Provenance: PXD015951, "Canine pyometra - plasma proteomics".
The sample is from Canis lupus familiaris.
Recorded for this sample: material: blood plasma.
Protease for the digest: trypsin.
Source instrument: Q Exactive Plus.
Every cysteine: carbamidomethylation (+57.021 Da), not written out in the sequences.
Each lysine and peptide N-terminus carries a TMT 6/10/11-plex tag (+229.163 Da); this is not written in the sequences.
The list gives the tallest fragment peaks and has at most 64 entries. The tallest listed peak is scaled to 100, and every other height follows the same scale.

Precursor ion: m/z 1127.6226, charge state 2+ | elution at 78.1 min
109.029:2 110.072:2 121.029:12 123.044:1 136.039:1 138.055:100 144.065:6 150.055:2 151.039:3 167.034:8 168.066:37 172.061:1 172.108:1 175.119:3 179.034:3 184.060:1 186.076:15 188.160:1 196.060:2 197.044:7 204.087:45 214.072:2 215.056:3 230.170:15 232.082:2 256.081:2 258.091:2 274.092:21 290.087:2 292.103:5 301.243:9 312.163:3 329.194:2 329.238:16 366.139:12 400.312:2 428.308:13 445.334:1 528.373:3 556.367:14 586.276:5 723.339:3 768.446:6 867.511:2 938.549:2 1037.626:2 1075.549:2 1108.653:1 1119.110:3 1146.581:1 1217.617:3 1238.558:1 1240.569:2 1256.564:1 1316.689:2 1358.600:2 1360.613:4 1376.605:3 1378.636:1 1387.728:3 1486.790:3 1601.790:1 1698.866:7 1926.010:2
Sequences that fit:
* VVQPDVAVAAGPVVHPCPGR	almost certain, 99%
Modified residues: only the fixed ones
Chemical formula: C97[13C]4H165N28[15N]O27S
Monoisotopic mass: 2253.2255 Da
Error: +2.3 ppm
Share of listed intensity explained: 29%
Bonds covered: 13 of 19
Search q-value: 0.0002
Measured neutral mass: 2253.231 Da
Order not fixed by the main ion series: P4-D5, G11-V14, P16-C17, P18-G19
What each peak is: b1 = 329.238 | intact tag = 230.170 | b3 = 556.367 | b2 = 428.308 | a1 = 301.243 | y17 = 1698.866 | b5 = 768.446 | y5 = 586.276 | a3 = 528.373 | y15 = 1486.790 | parent-17^2 = 1119.110 | y6 = 723.339 | y1 = 175.119 | y12 = 1217.617 | y14 = 1387.728 | y3-17 = 312.163 | b8 = 1037.626 | b7 = 938.549 | a2 = 400.312 | y13 = 1316.689 | y3 = 329.194 | imm. H = 110.072 | y10 = 1075.549 | b6 = 867.511 | y11 = 1146.581 | b9 = 1108.653